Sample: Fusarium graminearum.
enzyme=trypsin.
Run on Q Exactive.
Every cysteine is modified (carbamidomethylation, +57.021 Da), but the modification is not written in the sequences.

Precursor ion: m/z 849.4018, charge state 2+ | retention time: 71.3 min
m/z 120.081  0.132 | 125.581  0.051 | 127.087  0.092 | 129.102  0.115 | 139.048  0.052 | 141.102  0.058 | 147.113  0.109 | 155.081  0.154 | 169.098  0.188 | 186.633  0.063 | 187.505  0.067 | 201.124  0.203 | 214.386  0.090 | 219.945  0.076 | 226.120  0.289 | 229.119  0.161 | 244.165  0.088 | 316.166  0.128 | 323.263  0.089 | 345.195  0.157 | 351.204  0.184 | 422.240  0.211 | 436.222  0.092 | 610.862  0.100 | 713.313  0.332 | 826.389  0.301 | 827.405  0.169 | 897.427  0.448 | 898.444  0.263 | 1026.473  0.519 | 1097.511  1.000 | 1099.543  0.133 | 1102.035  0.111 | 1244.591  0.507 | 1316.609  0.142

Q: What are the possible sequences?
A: DLGPAFAEALCMAGFK, secure, 99%

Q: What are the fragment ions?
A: [(147.113, "y1"), (351.204, "y3"), (422.240, "y4"), (713.313, "y6"), (826.389, "y7"), (897.427, "y8"), (1026.473, "y9"), (1097.511, "y10"), (1244.591, "y11"), (229.119, "b2"), (129.102, "y1-H2O"), (436.222, "b5-H2O"), (201.124, "a2"), (127.087, "internal-GP-CO"), (141.102, "internal-PA-CO"), (155.081, "internal-GP"), (169.098, "internal-PA"), (226.120, "internal-GPA"), (316.166, "internal-PAF"), (120.081, "Imm-F")]

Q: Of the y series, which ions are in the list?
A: y1, y3, y4, y6, y7, y8, y9, y10 and y11.

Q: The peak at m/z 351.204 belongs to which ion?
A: The m/z 351.204 peak is y3, meaning the last 3 residues (GFK), charge 1+.

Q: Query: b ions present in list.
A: b2.